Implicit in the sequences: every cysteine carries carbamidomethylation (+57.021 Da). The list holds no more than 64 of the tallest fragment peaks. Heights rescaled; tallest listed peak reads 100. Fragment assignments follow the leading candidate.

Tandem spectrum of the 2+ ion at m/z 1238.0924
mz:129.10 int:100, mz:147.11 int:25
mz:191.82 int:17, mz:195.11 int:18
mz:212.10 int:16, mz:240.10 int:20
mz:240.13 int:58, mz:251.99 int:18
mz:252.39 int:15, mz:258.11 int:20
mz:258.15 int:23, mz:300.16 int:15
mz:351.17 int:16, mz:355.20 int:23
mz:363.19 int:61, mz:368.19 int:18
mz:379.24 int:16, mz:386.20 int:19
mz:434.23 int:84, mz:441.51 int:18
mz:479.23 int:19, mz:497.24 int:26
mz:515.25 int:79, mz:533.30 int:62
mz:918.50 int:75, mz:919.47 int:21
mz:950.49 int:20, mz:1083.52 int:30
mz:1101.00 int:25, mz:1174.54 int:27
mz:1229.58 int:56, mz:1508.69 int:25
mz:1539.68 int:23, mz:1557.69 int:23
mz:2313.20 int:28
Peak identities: 147.11: y1 +K, 363.19: y3 +SE, 434.23: y4 +A, 533.30: y5 +V, 918.50: y9, 258.15: b2 +KE, 386.20: b3 +Q, 515.25: b4 +E, 1083.52: b9, 1557.69: b13, 129.10: y1-H2O, 1101.00: y20-NH3^2, 240.13: b2-H2O, 368.19: b3-H2O, 497.24: b4-H2O, 950.49: b8-H2O, 1539.68: b13-H2O, 1229.58: precursor-NH3^2, 240.10: int. EQ-H2O, 258.11: int. EQ, 300.16: int. AEV, 355.20: int. PEK
Possible identities:
1. KEQEPEKVDTEEDGKAEVASEK (confidence 0.85)
Theoretical neutral mass: 2474.1660 Da
Error: +1.7 ppm
Bonds covered: 9 of 21
Protein match: A-kinase anchor protein 12 (AKAP12, Q02952)
Position in protein: 328-349
Neutral mass: 2474.170 Da
Residues the ladder does not order: K1-E2, P5-D9, T10-D13, G14-E17, S20-E21

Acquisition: The sample was obtained from Homo sapiens. The sample: strain: HCT116; material: cultured cells; extract: cytoplasmic fraction; treatment: untreated; method: shotgun LC-MS/MS, Q Exactive. enzyme=trypsin. These are HCD spectra.